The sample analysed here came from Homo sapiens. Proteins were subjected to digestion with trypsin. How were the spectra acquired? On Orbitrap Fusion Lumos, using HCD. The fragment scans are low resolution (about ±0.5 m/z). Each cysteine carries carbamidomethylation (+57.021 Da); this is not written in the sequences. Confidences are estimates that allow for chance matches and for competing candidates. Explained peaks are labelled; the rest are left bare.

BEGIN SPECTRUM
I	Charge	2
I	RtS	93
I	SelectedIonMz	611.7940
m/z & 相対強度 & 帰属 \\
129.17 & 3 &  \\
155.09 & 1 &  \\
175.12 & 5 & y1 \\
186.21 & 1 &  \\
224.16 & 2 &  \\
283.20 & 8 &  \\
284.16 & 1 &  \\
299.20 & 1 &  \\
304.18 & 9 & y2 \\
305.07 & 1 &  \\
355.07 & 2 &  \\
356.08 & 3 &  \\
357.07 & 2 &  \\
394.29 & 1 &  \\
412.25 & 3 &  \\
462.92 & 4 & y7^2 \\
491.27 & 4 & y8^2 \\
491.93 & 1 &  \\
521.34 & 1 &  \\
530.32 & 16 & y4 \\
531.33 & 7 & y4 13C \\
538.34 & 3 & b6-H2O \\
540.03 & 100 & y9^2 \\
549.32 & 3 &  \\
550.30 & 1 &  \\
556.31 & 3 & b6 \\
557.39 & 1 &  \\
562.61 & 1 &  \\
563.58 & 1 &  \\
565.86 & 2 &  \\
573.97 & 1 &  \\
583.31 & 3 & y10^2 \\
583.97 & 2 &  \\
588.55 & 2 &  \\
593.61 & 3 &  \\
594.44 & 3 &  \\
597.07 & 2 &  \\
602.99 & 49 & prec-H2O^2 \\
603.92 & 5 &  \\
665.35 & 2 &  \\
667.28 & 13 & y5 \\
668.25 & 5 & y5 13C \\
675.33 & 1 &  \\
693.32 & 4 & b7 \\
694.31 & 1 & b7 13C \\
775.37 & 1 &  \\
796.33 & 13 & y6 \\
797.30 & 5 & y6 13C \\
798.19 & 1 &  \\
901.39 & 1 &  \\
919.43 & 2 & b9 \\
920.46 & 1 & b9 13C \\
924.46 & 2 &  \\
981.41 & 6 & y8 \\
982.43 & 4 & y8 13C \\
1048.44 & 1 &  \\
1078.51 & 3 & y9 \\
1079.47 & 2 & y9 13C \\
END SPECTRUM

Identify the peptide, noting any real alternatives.
GSPGKEHPEER
Assignment confidence: confident

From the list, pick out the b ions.
b6, b7 and b9.